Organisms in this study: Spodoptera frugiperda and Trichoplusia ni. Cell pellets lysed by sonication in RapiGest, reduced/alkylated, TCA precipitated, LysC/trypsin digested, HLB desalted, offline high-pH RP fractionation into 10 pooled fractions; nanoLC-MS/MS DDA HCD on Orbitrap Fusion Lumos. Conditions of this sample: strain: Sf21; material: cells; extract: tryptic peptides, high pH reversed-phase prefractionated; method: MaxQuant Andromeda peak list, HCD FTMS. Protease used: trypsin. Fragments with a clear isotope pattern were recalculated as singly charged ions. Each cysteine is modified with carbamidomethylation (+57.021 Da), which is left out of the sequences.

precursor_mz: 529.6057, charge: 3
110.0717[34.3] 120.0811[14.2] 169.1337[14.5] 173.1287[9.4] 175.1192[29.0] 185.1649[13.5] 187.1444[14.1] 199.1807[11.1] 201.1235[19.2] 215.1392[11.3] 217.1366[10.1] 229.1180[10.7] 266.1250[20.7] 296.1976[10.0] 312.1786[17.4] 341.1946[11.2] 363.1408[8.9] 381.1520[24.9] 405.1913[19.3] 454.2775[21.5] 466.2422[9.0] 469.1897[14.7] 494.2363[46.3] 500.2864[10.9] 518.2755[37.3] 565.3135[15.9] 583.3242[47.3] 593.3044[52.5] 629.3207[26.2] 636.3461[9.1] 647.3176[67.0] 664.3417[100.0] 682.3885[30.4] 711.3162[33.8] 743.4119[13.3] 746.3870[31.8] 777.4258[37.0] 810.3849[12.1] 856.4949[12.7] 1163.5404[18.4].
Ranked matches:
#1 HQDLVALVELM(+15.99)M(+15.99)R | 99%
Modified residues: oxidation on M11 and oxidation on M12 | Elemental formula: C67H115N19O21S2 | Monoisotopic mass: 1585.7956 Da | Precursor mass error: -0.2 ppm | Share of listed intensity explained: 67% | Backbone bonds with an ion: 9 of 12 | Order not fixed by the main ion series: H1-Q2, E9-L10
Peak assignments:
ion	m/z
b6	664.3417
b6-NH3	647.3176
b5	593.3044
b4	494.2363
y4-CH4SO	518.2755
b7	777.4258
Imm-H	110.0717
y5	711.3162
y6-CH4SO	746.3870
y1	175.1192
b3	381.1520
b2	266.1250
y3-CH4SO	405.1913
internal DL-CO	201.1235
a5	565.3135
y3	469.1897
y6	810.3849
internal DL	229.1180
a6	636.3461
a4	466.2422
b3-H2O	363.1408